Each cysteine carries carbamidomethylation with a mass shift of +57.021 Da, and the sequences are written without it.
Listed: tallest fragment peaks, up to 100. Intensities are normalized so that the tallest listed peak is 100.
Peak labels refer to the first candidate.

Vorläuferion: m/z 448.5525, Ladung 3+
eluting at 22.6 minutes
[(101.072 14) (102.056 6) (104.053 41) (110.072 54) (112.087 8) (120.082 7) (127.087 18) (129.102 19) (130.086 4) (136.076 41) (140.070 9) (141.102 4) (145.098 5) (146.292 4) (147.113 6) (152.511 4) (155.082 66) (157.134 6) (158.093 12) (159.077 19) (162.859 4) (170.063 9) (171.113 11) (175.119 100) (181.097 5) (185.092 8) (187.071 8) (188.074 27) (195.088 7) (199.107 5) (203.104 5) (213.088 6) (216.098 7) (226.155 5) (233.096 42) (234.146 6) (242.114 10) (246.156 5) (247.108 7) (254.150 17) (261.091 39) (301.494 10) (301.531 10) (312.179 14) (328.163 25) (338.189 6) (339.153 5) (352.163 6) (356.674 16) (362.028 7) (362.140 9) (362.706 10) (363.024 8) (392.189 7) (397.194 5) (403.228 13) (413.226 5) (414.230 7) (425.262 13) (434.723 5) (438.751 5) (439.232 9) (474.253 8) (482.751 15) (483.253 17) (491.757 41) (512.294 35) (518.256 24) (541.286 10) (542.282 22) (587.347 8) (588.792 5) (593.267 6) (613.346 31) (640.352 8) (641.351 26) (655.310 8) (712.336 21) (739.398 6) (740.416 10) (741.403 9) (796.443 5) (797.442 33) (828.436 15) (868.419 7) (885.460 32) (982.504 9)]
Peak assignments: imm Q = 101.07, imm E = 102.06, imm M = 104.05, imm H = 110.07, imm R-NH3 = 112.09, int(PG-CO) = 127.09, int(PG) = 155.08, y1-NH3 = 158.09, int(TP-CO) = 171.11, y1 = 175.12, int(TP-H2O) = 181.10, int(TP) = 199.11, int(SQ) = 216.10, a2 = 233.10, int(PGS) = 242.11, b2 = 261.09, y2 = 312.18, b3 = 362.14, y3 = 425.26, y8-NH3²⁺ = 434.72, int(TSLH) = 439.23, y9-H2O²⁺ = 482.75, y9-H2O²⁺ isotope = 483.25, y9²⁺ = 491.76, y4 = 512.29, y10²⁺ = 542.28, y5 = 613.35, y6 = 741.40, y7 = 828.44, y8-NH3 = 868.42, y8 = 885.46, y9 = 982.50
Ranked matches:
1. METPGSQTSLHR (confidence 99%)
Formula: C54H90N18O20S; Precursor error: +4.3 ppm; Explained intensity: 56%; Backbone bonds with an ion: 10 of 11; Protein's organism: Streptomyces peucetius; Residues the ladder does not order: M1-E2

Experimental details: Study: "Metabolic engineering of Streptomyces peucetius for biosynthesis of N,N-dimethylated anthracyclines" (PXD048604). The sample was obtained from Streptomyces peucetius subsp. caesius. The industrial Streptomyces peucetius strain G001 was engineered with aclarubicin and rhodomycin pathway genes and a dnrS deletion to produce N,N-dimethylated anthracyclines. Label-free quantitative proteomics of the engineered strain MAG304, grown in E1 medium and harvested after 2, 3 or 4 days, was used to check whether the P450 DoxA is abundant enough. Cleaved with trypsin. Mass spectrometer: Q Exactive HF. Fragmentation method: HCD.